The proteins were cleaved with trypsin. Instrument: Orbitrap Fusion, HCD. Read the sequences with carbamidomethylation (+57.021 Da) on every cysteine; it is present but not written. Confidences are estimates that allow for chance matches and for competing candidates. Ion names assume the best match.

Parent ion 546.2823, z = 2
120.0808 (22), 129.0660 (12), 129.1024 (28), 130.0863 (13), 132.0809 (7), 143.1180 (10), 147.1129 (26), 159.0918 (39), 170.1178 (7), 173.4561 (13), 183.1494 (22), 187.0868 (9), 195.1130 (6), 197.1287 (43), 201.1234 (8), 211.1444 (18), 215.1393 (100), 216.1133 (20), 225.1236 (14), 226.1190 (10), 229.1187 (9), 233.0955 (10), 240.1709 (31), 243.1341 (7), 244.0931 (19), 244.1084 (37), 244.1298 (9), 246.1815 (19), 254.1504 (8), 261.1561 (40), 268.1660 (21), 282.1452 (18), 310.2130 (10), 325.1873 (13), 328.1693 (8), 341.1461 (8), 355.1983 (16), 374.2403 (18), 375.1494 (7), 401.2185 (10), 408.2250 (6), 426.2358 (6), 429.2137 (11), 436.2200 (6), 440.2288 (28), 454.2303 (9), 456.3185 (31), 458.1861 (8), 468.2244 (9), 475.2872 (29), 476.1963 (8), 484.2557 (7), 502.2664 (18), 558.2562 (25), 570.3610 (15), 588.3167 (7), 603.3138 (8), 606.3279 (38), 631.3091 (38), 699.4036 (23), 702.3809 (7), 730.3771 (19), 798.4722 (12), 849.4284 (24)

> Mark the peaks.
129.1024 y_1-18, 130.0863 y_1-17, 147.1129 y_1, 159.0918 imm(W), 215.1393 a_2, 225.1236 b_2-18, 243.1341 b_2, 244.1298 y_2-17, 261.1561 y_2, 282.1452 b_3-18, 374.2403 y_3, 375.1494 int. GWM, 468.2244 b_4-18, 475.2872 y_4, 476.1963 int. GWMT, 588.3167 y_5-18, 606.3279 y_5, 849.4284 y_7

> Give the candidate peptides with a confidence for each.
1) EIGWMTLNK: very strong, 99%

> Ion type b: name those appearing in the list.
b2.

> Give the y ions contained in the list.
y1, y2, y3, y4, y5 and y7.

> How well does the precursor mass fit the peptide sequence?
The calculated m/z equals 546.2813; accordingly, the error equals +1.8 ppm.

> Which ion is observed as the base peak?
m/z 215.1393 is assigned as a_2, that is, the first 2 residues (EI), charge 1+, minus CO.